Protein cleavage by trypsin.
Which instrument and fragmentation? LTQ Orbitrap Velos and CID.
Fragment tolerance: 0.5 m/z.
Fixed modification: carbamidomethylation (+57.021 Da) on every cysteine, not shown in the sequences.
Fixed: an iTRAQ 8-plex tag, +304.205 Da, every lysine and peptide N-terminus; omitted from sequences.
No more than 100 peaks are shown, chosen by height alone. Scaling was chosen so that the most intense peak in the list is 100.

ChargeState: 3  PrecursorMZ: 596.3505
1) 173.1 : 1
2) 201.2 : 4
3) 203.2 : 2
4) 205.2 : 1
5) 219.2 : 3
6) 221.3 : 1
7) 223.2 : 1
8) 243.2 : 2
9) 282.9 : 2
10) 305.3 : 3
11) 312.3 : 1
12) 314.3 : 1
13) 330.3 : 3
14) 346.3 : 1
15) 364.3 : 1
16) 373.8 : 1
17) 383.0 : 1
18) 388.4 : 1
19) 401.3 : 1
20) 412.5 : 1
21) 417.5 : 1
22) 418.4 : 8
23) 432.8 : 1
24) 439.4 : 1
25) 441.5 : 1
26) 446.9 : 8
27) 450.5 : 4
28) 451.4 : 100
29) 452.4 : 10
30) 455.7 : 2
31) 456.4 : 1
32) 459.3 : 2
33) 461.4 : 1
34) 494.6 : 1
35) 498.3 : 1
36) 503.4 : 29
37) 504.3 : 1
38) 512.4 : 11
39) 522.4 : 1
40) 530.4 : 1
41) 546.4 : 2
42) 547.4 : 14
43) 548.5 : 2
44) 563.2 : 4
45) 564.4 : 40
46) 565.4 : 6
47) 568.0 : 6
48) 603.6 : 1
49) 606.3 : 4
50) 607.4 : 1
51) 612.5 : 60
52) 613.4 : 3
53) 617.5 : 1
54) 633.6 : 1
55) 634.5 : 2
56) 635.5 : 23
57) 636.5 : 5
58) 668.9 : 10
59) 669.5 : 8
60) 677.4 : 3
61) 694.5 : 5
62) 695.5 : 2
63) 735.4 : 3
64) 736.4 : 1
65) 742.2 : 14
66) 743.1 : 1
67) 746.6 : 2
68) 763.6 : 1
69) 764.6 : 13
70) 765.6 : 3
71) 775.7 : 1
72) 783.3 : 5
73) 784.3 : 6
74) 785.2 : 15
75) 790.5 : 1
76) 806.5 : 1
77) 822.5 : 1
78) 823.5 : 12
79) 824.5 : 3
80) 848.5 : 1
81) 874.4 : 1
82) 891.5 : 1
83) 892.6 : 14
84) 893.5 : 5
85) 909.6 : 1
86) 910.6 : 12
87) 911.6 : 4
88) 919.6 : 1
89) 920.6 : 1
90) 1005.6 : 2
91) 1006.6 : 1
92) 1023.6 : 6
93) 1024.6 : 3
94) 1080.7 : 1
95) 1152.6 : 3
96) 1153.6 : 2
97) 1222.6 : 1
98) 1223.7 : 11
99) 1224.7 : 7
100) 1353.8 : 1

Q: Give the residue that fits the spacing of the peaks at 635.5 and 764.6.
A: The two peaks differ by 129.1; this matches glutamate (E), residue mass 129.0.

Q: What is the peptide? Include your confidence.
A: LEFESLEALK - confident, 99%

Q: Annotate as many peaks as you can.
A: 282.9 (y2(2+)); 418.4 (b1); 446.9 (b5-18(2+)); 451.4 (y1); 452.4 (y1+i); 503.4 (b6-18(2+)); 512.4 (b6(2+)); 546.4 (y2-18); 547.4 (b2 or y7(2+)); 564.4 (y2); 565.4 (y2+i); 568.0 (b7-18(2+)); 612.5 (b8(2+)); 635.5 (y3); 636.5 (y3+i); 668.9 (b9(2+)); 694.5 (b3); 695.5 (b3+i); 764.6 (y4); 765.6 (y4+i); 823.5 (b4); 824.5 (b4+i); 892.6 (b5-18); 893.5 (b5-18+i); 910.6 (b5); 911.6 (b5+i); 1005.6 (b6-18); 1006.6 (b6-18+i); 1023.6 (b6); 1024.6 (b6+i); 1152.6 (b7); 1153.6 (b7+i); 1223.7 (b8); 1224.7 (b8+i)

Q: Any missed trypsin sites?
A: No missed cleavages.

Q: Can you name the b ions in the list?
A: b1, b3, b4, b5, b6, b7, b8 and b9.